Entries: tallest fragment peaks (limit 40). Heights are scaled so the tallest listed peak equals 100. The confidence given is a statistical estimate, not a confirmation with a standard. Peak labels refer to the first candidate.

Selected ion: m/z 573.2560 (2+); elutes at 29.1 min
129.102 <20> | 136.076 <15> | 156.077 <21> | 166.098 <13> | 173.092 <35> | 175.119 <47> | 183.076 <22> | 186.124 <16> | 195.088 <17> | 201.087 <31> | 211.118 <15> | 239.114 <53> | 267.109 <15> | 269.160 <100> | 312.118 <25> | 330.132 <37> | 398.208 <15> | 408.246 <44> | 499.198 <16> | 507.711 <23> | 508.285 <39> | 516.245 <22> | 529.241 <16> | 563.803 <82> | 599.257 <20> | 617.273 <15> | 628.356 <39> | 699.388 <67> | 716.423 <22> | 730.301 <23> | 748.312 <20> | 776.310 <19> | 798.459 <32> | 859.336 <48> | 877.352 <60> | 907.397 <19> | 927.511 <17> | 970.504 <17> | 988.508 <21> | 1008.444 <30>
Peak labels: y2 = 269.16 | b7 = 877.35 | b2 = 239.11 | b7-H2O = 859.34 | y8 = 1008.44 | b6-H2O = 730.30 | b8++ = 507.71 | b6 = 748.31 | b5-H2O = 599.26 | y7 = 907.40 | y4 = 529.24 | b4-NH3 = 499.20 | a2 = 211.12 | y3 = 398.21 | immonium Y = 136.08 | internal-EH = 267.11 | b5 = 617.27
Peptide call: HTNYTMEHI
How sure: near certain
Competing matches: -
Modified residues: none | Cleavages seen: 6 of 8 | Termini: one end was not made by the enzyme | Order not shown by the fragments: N3-T5

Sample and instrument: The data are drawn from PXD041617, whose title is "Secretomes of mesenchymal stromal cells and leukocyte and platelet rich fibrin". Sample from Homo sapiens. Sample details: material: L-PRF conditioned medium; extract: conditioned medium, 3 kDa ultrafiltration. The proteins underwent trypsin digestion. Measured on LTQ Orbitrap Elite (HCD).